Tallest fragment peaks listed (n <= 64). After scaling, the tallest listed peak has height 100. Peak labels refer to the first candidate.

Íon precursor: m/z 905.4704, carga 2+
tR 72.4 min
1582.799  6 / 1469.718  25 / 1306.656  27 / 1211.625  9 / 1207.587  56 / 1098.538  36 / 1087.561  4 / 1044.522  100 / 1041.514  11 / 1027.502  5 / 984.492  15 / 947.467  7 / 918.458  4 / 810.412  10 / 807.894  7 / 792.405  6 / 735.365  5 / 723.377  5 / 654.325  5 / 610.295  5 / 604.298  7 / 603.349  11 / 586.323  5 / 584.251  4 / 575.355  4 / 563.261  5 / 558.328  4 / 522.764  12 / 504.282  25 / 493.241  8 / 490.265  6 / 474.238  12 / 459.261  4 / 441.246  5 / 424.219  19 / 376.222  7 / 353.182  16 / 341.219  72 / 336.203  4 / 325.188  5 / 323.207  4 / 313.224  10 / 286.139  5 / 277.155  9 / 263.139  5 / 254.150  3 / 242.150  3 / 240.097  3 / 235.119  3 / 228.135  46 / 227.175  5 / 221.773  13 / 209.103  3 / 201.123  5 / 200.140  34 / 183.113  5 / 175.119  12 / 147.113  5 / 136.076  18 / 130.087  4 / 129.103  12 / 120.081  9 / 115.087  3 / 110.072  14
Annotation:
m/z 175.119: y1+
m/z 610.295: y5+
m/z 723.377: y6+
m/z 810.412: y7+
m/z 947.467: y8+
m/z 474.238: y8++
m/z 1044.522: y9+
m/z 522.764: y9++
m/z 1207.587: y10+
m/z 604.298: y10++
m/z 1306.656: y11+
m/z 1469.718: y12+
m/z 735.365: y12++
m/z 1582.799: y13+
m/z 228.135: b2+
m/z 341.219: b3+
m/z 504.282: b4+
m/z 603.349: b5+
m/z 1087.561: b9+
m/z 792.405: y7-H2O+
m/z 1027.502: y9-NH3+
m/z 323.207: b3-H2O+
m/z 586.323: b5-NH3+
m/z 200.140: a2+
m/z 313.224: a3+
m/z 575.355: a5+
m/z 183.113: int(SL-H2O)
m/z 201.123: int(SL)
m/z 227.175: int(LL)
m/z 235.119: int(PH)
m/z 263.139: int(YV)
m/z 277.155: int(LY)
m/z 376.222: int(LYV)
m/z 110.072: Imm-H
m/z 120.081: Imm-F
m/z 136.076: Imm-Y
Proposed peptide: NLLYVYPHSLNFSSR
Probability correct: 0.99
Other candidates: n/a
Modifications: none | Formula: C84H124N22O23 | Explained intensity: 73% | Bonds covered: 10 of 14 | Species: Homo sapiens | Neutral mass: 1808.926 Da

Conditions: Sample from Homo sapiens. The proteins had been digested by trypsin. Which fragmentation method? HCD.